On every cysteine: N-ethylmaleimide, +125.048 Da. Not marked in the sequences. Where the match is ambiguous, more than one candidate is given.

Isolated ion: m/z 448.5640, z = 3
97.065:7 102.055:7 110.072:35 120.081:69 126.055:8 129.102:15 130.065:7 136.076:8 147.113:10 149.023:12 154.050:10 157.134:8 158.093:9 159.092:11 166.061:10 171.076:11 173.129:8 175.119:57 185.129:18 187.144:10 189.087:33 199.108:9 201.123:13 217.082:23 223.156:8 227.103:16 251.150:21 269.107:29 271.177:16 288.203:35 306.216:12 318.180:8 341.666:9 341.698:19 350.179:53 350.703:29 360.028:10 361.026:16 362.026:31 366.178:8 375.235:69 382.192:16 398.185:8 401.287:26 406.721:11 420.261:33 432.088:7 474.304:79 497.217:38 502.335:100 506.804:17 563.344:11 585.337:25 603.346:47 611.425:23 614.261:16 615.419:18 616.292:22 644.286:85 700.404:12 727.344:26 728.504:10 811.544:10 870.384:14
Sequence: MHLDFPEVSLR, 99%
Elemental formula: C60H94N16O17S; Calculated mass: 1342.6704 Da; Share of listed intensity explained: 55%; Organism: Drosophila melanogaster; Neutral mass: 1342.670 Da
Peak annotations: 102.055 is imm. E, 110.072 is imm. H, 120.081 is imm. F, 158.093 is y1-NH3, 173.129 is internal SL-CO, 175.119 is y1, 199.108 is internal PE-CO, 201.123 is internal SL, 223.156 is internal HL-CO, 227.103 is internal PE, 251.150 is internal HL, 269.107 is b2, 271.177 is y2-NH3, 288.203 is y2, 341.698 is y6-H2O^2, 350.703 is y6^2, 366.178 is internal HLD, 375.235 is y3, 382.192 is b3, 474.304 is y4, 497.217 is b4, 585.337 is y5-H2O, 603.346 is y5, 616.292 is a5, 644.286 is b5, 700.404 is y6, 870.384 is b7

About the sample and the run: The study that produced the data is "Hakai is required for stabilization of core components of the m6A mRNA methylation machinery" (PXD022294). The sample comes from Drosophila melanogaster. Cleavage enzyme: trypsin. Acquisition: HCD on Q Exactive Plus.